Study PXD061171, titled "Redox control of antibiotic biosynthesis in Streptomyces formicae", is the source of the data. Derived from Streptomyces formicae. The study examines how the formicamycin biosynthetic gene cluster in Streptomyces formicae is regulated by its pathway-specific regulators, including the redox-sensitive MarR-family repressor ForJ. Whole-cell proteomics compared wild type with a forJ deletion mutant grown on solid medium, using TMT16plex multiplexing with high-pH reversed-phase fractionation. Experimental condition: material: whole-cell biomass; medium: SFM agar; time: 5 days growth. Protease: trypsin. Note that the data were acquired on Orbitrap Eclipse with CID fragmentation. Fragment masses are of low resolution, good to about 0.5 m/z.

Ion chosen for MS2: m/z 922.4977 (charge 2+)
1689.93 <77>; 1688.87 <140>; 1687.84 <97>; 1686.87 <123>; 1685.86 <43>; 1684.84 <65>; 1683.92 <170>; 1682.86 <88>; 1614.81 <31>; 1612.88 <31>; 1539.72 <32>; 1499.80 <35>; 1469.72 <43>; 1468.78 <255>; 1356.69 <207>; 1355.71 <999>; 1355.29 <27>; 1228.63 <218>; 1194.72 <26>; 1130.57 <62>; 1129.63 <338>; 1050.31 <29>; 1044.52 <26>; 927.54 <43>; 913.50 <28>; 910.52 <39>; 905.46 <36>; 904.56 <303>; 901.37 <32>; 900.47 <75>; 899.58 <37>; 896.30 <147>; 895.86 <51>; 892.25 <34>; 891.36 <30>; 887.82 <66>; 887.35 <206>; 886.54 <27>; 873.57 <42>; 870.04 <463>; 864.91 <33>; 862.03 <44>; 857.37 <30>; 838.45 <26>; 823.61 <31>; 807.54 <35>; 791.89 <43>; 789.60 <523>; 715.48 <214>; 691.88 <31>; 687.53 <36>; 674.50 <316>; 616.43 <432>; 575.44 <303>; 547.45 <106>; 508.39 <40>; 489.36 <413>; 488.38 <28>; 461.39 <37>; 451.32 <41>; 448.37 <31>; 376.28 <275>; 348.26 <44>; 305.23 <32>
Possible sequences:
#1 (tmtpro)-ALPEPDWDTAVLGR, firm, 99%
Modified residues: a TMTpro tag on the N-terminus
Elemental formula: C77[13C]7H131N19[15N]2O25
Precursor error: +0.4 ppm
Bond coverage: 7 of 13
Protein match: Siderophore biosynthesis non-ribosomal peptide synthetase modules, Bacillibactin synthetase component F (KY5_0656c, A0A291Q2H8)
Protein positions: 950-963
Organism: Streptomyces formicae
Observed mass: 1842.981 Da
Residues the ladder does not order: P3-E4, P5-D6, W7-D8, T9-V11, G13-R14
Peak labels: {"a1": 348.26, "b1": 376.28, "a2": 461.39, "b2": 489.36, "y6": 616.43, "a4": 687.53, "b4": 715.48, "y8-17": 900.47, "y8-17 isotope": 901.37, "b6-17": 910.52, "precursor-18^2+": 913.50, "b6": 927.54, "y10": 1129.63, "y10 isotope": 1130.57, "b8": 1228.63, "y12": 1355.71, "y12 isotope": 1356.69, "y13": 1468.78, "y13 isotope": 1469.72, "b11": 1499.80, "b12": 1612.88}